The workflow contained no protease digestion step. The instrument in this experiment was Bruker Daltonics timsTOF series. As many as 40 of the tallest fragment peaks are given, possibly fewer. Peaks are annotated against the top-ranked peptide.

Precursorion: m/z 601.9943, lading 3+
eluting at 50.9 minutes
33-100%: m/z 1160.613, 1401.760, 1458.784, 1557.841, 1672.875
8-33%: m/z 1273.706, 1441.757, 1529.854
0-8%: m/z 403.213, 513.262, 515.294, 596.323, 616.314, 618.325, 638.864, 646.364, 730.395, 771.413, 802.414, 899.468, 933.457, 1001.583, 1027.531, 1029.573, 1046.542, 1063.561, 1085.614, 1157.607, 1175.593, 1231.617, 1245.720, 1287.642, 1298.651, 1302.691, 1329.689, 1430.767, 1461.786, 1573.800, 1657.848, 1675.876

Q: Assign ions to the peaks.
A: 403.213 (y4) | 618.325 (b6) | 1029.573 (b10) | 515.294 (b10++) | 1160.613 (b11) | 1273.706 (b12) | 1401.760 (b13) | 1458.784 (b14) | 1557.841 (b15) | 1672.875 (b16) | 513.262 (y5-H2O) | 899.468 (b9-NH3) | 1441.757 (b14-NH3) | 1001.583 (a10) | 1245.720 (a12) | 1529.854 (a15) | 596.323 (precursor-NH3+++)

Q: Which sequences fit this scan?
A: {"VKFGADARALMLQGVDL": "confident"}

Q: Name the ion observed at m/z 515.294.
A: Assignment for m/z 515.294: b10++, i.e. the first 10 residues (VKFGADARAL), charge 2+.